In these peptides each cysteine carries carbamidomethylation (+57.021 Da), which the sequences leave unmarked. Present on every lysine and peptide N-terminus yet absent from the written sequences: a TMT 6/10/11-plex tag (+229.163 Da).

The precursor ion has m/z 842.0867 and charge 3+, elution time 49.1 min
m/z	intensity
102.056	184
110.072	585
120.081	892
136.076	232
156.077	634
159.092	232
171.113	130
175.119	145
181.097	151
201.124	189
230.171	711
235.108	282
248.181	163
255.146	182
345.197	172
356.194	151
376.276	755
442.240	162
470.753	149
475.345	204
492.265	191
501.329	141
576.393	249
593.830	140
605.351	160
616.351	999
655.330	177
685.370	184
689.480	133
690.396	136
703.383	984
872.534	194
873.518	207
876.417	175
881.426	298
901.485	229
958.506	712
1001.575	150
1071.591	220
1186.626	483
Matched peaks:
- 156.077: y1 +H
- 255.146: y2 +V
- 356.194: y3 +T
- 876.417: y8
- 501.329: b3 +TGL
- 616.351: b4 +D
- 703.383: b5 +S
- 901.485: b7 +PT
- 958.506: b8 +G
- 1071.591: b9 +I
- 1186.626: b10 +D
- 685.370: b5-H2O
- 171.113: int. GL
- 201.124: int. TV
- 235.108: int. FS
- 110.072: Imm-H
- 120.081: Imm-F
- 230.171: whole tag
Suggested sequence: TGLDSPTGIDFSDITANSFTVH [0.99]
Calculated monoisotopic mass: 2523.2332 Da
Precursor error: +2.0 ppm
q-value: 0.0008
From protein: Fibronectin (FN1, P02751)
Residues: 1447-1468
Protein's organism: Homo sapiens
Neutral mass: 2523.238 Da
Cleavage: one end was not made by the enzyme
Order taken from the database: T1-L3, P6-T7, F11-I14, T15-F19

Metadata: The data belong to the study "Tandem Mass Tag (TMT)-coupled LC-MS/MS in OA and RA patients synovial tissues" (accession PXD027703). Sample source (organism): Homo sapiens. The sample was digested using trypsin. Recorded with HCD fragmentation (instrument: Q Exactive).